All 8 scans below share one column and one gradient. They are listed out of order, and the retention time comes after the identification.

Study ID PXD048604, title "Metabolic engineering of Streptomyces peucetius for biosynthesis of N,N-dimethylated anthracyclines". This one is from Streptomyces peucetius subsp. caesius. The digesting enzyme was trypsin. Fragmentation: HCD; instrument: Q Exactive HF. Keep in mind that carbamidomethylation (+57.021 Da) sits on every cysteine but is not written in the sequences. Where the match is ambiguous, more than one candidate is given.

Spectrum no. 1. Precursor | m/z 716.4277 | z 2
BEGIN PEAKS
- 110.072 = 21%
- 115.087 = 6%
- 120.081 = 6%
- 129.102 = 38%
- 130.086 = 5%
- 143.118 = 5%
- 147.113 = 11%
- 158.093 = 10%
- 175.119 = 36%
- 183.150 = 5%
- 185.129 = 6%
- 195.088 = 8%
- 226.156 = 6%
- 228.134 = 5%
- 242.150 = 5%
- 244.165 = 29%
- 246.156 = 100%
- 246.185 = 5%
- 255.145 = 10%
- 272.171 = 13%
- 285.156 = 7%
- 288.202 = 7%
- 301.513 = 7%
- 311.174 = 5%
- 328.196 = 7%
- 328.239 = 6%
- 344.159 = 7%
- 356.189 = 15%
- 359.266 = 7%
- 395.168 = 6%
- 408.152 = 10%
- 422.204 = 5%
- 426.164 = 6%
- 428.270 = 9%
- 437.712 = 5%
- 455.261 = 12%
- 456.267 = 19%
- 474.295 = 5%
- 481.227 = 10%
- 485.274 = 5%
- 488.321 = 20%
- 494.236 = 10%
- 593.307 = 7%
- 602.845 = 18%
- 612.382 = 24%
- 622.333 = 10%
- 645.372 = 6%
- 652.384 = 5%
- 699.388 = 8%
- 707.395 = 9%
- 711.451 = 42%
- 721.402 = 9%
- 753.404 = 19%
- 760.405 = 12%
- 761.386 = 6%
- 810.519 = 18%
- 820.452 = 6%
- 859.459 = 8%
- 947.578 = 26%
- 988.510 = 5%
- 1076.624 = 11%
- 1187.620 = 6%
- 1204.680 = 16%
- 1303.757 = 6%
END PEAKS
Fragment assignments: imm H 110.072 | y1-NH3 158.093 | y1 175.119 | VGA internal 228.134 | y2-NH3 255.145 | y2 272.171 | GAEH internal 395.168 | y9++ 474.295 | b5 485.274 | y12++ 602.845 | y6 612.382 | b6 622.333 | y13++ 652.384 | y7 711.451 | b7 721.402 | y8 810.519 | y9 947.578 | y10 1076.624 | y12 1204.680 | y13 1303.757
Peptide: KVGAEHVVGVALPR
Reliability: 99%
RT (min): 32.8

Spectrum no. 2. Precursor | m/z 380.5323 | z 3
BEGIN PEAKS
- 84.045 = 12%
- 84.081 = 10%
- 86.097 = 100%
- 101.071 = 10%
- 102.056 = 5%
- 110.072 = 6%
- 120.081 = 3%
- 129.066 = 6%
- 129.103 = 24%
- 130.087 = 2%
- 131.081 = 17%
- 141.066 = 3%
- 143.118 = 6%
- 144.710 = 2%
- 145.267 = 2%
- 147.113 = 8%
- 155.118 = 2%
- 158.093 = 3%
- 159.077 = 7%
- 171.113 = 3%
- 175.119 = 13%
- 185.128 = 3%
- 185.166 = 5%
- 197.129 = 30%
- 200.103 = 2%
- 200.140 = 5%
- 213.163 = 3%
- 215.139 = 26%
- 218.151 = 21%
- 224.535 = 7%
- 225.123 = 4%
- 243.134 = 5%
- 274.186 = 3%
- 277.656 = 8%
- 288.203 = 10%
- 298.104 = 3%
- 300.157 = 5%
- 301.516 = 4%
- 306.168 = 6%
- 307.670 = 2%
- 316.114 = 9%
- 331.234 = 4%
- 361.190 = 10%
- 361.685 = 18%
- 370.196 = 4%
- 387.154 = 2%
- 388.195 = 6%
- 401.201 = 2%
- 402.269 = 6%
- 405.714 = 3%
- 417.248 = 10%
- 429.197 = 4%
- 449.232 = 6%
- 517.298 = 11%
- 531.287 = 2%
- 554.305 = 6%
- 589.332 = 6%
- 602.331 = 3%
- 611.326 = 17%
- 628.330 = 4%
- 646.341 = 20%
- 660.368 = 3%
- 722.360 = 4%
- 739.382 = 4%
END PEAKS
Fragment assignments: imm E-H2O 84.045 | imm L/I 86.097 | imm Q 101.071 | a1 102.056 | imm H 110.072 | SA-CO internal 131.081 | SA-H2O internal 141.066 | y1-NH3 158.093 | SA internal 159.077 | y1 175.119 | AQ internal 200.103 | a2 215.139 | b2-H2O 225.123 | b2 243.134 | y4++ 277.656 | y2 288.203 | y5++ 306.168 | y6-H2O++ 361.190 | y6-NH3++ 361.685 | y6++ 370.196 | b4 401.201 | y7++ 405.714 | y3 417.248 | y8++ 449.232 | y4 554.305 | y5 611.326 | y6-NH3 722.360 | y6 739.382
Peptide: ELSAQGHELR
Reliability: 99%
RT (min): 21.8

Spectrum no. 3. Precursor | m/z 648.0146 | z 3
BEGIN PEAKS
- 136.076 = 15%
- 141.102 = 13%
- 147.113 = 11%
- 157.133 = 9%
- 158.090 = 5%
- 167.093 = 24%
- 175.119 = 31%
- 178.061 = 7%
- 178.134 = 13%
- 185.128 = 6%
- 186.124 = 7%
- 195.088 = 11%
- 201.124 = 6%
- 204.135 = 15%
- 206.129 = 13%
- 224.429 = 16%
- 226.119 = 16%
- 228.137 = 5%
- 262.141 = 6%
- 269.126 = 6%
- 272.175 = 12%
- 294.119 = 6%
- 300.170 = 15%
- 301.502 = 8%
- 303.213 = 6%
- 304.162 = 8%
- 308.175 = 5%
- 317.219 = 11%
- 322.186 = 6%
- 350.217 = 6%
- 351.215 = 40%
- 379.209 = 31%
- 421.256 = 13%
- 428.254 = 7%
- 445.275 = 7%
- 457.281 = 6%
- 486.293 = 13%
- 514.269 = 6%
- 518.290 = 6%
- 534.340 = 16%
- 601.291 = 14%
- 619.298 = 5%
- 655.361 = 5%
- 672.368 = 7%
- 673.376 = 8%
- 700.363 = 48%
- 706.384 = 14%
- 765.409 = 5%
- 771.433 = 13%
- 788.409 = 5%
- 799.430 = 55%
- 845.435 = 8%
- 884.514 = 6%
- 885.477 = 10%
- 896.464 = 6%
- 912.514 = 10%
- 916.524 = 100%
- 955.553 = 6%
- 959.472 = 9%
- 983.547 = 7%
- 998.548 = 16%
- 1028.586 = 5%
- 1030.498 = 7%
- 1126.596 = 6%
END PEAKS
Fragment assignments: y1 147.113 | y2-H2O 186.124 | y2 204.135 | b2-NH3 269.126 | y3 317.219 | y4-NH3 428.254 | y4 445.275 | b4 514.269 | b5 601.291 | a6 672.368 | y6 673.376 | b6 700.363 | y14-NH3++ 706.384 | a7 771.433 | y7 788.409 | b7 799.430 | y8 845.435 | a8 884.514 | b8 912.514 | a9 955.553 | y9 959.472 | b9 983.547 | y10 1030.498 | y11-NH3 1126.596
Peptide: ERIDSVVLANGDEVQIGK
Reliability: 99%
RT (min): 43.5

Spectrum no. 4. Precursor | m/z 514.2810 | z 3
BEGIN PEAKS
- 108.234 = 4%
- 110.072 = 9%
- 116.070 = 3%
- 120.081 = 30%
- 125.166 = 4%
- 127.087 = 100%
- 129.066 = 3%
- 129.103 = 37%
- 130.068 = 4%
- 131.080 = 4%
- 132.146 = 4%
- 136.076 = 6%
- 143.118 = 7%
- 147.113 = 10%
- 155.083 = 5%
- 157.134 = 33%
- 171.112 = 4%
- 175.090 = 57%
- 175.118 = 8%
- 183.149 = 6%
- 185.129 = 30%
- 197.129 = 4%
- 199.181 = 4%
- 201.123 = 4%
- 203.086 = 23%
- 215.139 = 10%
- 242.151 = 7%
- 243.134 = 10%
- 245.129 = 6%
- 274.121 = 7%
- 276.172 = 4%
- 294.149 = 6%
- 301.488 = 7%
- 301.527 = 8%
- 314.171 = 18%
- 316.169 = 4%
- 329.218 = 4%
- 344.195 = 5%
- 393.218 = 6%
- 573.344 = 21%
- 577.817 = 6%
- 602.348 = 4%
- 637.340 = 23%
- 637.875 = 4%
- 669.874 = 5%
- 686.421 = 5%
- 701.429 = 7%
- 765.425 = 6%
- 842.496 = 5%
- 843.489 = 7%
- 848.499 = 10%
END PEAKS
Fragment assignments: imm F 120.081 | y1-H2O 129.103 | y1 147.113 | a2 175.090 | b2 203.086 | b3 274.121 | y2 294.149 | ALE internal 314.171 | MAL internal 316.169 | y3-CH4SO 329.218 | PFV internal 344.195 | y3 393.218 | y9++ 577.817 | y5 637.340 | y11-CH4SO++ 637.875 | y11++ 669.874 | y6-CH4SO 701.429 | y6 765.425 | y7-CH4SO 848.499
Peptide: AMALELFKPFVM[Oxidation]K
Reliability: 99%
RT (min): 60.5

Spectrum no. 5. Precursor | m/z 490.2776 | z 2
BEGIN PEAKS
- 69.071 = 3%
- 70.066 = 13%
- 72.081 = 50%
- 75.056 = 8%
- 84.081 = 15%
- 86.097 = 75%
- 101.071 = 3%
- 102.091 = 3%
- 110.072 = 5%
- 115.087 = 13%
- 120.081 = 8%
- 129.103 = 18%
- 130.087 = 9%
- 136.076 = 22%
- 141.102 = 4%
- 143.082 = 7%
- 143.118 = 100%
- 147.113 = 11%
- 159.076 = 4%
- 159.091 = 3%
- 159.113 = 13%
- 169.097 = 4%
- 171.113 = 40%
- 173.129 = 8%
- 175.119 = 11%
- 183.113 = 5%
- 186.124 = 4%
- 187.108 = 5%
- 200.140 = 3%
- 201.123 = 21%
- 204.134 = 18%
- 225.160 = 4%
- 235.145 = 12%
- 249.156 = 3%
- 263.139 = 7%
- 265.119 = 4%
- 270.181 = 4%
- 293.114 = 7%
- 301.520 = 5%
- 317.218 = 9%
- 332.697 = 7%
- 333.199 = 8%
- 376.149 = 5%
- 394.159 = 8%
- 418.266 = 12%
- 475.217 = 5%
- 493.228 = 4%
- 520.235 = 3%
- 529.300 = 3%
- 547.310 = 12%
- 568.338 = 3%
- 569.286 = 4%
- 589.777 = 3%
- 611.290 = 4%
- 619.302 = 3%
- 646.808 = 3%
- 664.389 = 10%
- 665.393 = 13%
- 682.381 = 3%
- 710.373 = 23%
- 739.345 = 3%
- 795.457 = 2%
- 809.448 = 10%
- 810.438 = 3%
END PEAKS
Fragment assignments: imm V 72.081 | imm K-NH3 84.081 | imm L/I 86.097 | y1-H2O 129.103 | y1-NH3 130.087 | imm Y 136.076 | a2 143.118 | y1 147.113 | b2 171.113 | y2-H2O 186.124 | y2-NH3 187.108 | y4-NH3++ 201.123 | y2 204.134 | VY-CO internal 235.145 | VY internal 263.139 | YE-CO internal 265.119 | b3 270.181 | YE internal 293.114 | y3 317.218 | YET-H2O internal 376.149 | YET internal 394.159 | y4 418.266 | VYET internal 493.228 | y5-H2O 529.300 | y5 547.310 | y6 710.373 | y7 809.448
Peptide: GIVYETIGK
Reliability: 99%
RT (min): 34.8

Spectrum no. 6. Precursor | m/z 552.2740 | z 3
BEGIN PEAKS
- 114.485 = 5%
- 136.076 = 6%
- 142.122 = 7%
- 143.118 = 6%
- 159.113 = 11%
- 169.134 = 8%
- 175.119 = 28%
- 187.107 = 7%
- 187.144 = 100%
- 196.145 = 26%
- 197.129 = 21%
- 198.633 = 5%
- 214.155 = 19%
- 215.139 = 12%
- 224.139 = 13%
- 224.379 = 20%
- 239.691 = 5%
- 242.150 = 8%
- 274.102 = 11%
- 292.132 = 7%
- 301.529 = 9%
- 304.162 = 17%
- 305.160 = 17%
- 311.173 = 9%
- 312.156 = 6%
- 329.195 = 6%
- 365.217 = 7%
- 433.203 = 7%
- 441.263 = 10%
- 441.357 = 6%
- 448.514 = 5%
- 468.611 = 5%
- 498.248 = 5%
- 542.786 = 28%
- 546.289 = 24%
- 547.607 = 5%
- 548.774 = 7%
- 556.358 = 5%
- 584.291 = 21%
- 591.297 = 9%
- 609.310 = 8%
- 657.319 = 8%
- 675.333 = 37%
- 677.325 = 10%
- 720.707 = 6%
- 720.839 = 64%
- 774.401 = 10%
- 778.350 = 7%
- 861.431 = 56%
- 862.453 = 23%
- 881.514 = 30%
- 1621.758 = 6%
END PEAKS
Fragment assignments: imm Y 136.076 | y1 175.119 | a2 187.144 | b2-H2O 197.129 | b2 215.139 | SGE internal 274.102 | y4++ 305.160 | y8++ 498.248 | y9++ 548.774 | y10++ 584.291 | y4-H2O 591.297 | y4 609.310 | y12++ 677.325 | y13++ 720.839 | y6-NH3 778.350
Peptide: TLSGEATSLADYRDR
Reliability: 99%
RT (min): 35.3

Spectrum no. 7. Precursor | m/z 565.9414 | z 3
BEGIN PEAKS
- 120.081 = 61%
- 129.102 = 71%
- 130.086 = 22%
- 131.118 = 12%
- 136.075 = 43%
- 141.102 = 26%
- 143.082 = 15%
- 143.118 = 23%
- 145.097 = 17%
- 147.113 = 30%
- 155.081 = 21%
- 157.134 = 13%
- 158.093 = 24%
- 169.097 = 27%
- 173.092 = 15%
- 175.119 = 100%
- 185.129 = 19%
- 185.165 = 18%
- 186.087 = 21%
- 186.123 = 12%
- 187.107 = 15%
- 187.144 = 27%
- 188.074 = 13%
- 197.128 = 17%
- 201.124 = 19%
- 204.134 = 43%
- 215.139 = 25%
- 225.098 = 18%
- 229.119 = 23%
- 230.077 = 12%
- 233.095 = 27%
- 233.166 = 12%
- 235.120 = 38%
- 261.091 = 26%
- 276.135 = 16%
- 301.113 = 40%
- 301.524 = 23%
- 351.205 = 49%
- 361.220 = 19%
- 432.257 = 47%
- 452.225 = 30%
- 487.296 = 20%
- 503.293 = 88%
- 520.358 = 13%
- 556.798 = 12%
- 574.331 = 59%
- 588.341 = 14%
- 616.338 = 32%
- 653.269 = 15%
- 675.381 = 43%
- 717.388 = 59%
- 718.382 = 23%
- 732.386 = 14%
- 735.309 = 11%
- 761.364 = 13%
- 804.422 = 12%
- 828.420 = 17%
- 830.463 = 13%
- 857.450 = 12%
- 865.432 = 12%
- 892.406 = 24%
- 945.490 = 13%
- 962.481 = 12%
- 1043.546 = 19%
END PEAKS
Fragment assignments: y1-NH3 158.093 | y1 175.119 | a2 233.095 | b2 261.091 | y3 361.220 | y4 432.257 | y5 503.293 | y6 574.331 | b6 653.269 | y7 675.381 | b16++ 761.364 | y8 804.422 | y9-H2O 857.450 | b9 892.406 | y11 1043.546
Peptide: MEAPHSPAAETAAASVR
Reliability: 99%
RT (min): 28.8

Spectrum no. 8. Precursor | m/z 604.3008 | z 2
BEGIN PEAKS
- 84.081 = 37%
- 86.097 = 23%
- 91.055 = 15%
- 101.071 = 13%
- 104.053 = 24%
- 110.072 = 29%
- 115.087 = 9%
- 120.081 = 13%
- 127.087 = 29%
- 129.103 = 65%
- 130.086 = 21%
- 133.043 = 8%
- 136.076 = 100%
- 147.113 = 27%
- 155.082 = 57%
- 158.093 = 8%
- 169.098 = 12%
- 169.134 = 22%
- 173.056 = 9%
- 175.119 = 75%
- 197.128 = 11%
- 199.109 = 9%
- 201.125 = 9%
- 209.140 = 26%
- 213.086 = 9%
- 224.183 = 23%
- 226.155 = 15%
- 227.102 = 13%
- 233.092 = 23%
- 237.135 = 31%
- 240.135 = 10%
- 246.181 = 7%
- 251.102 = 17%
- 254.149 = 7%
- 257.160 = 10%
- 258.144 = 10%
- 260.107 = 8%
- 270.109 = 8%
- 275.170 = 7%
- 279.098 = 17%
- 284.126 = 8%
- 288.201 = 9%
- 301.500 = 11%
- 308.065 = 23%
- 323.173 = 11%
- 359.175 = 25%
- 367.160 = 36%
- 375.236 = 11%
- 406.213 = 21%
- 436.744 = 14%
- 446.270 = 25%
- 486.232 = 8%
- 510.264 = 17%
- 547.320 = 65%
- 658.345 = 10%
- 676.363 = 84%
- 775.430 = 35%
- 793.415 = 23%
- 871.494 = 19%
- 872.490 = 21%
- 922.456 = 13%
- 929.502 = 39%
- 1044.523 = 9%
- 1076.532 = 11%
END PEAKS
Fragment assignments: imm Y 136.076 | y1-NH3 158.093 | y1 175.119 | a2 251.102 | GPV internal 254.149 | y2-NH3 257.160 | DGP internal 270.109 | b2 279.098 | y3 375.236 | y8++ 436.744 | y4 446.270 | y5 547.320 | y6-H2O 658.345 | y6 676.363 | y7 775.430 | y8 872.490 | y9 929.502 | y10 1044.523
Peptide: YDGPVETATVR
Reliability: 99%
RT (min): 28.4